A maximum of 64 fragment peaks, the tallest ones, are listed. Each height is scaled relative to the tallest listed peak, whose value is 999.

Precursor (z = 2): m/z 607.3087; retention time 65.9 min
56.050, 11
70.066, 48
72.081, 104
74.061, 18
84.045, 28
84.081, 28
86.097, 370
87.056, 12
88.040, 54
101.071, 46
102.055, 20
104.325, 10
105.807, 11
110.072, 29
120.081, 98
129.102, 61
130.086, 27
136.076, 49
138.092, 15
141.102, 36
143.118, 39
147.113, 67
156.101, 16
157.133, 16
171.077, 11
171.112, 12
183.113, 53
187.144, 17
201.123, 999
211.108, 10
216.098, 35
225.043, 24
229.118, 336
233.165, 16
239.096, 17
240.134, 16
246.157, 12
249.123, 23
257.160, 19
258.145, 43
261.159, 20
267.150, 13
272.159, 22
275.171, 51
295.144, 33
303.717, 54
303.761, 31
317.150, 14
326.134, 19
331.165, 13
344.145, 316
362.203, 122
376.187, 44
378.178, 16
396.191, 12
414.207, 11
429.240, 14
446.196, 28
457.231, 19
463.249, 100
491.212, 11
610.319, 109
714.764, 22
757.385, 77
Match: DLDLFFTSQK - 0.99
PTMs: none; Calculated monoisotopic mass: 1212.6027 Da; Intensity explained: 80%; From protein: Threonine--tRNA ligase (thrS, A0A3F3GWV5); Protein positions: 253-262; Species: Fructobacillus tropaeoli; Precursor neutral mass: 1212.603 Da
Peak identities:
56.050, 11 <n/a>
70.066, 48 <n/a>
72.081, 104 <n/a>
74.061, 18 <T immonium>
84.045, 28 <Q-NH3 immonium>
84.081, 28 <K-NH3 immonium>
86.097, 370 <L/I immonium>
87.056, 12 <n/a>
88.040, 54 <a1>
101.071, 46 <Q immonium>
102.055, 20 <n/a>
104.325, 10 <n/a>
105.807, 11 <n/a>
110.072, 29 <n/a>
120.081, 98 <F immonium>
129.102, 61 <y1-H2O>
130.086, 27 <y1-NH3>
136.076, 49 <n/a>
138.092, 15 <n/a>
141.102, 36 <n/a>
143.118, 39 <n/a>
147.113, 67 <y1>
156.101, 16 <n/a>
157.133, 16 <n/a>
171.077, 11 <n/a>
171.112, 12 <n/a>
183.113, 53 <n/a>
187.144, 17 <n/a>
201.123, 999 <a2>
211.108, 10 <b2-H2O>
216.098, 35 <int SQ>
225.043, 24 <n/a>
229.118, 336 <b2>
233.165, 16 <int LF-CO>
239.096, 17 <n/a>
240.134, 16 <n/a>
246.157, 12 <n/a>
249.123, 23 <int FT>
257.160, 19 <y2-H2O>
258.145, 43 <y2-NH3>
261.159, 20 <int LF>
267.150, 13 <int FF-CO>
272.159, 22 <n/a>
275.171, 51 <y2>
295.144, 33 <int FF>
303.717, 54 <n/a>
303.761, 31 <n/a>
317.150, 14 <n/a>
326.134, 19 <b3-H2O>
331.165, 13 <n/a>
344.145, 316 <b3>
362.203, 122 <y3>
376.187, 44 <int DLF>
378.178, 16 <int FFT-H2O>
396.191, 12 <int FFT>
414.207, 11 <n/a>
429.240, 14 <n/a>
446.196, 28 <n/a>
457.231, 19 <b4>
463.249, 100 <y4>
491.212, 11 <n/a>
610.319, 109 <y5>
714.764, 22 <n/a>
757.385, 77 <y6>

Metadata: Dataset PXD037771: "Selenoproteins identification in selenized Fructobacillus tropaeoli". Sample species: Fructobacillus tropaeoli. The sample: strain: CRL 2034; material: cell-free extract; medium: MRSf; time: 24 h growth; extract: size-exclusion chromatography selenium peak fraction, trypsin digest. Proteins were digested with trypsin. The spectra come from Q Exactive HF, and fragmentation was by HCD.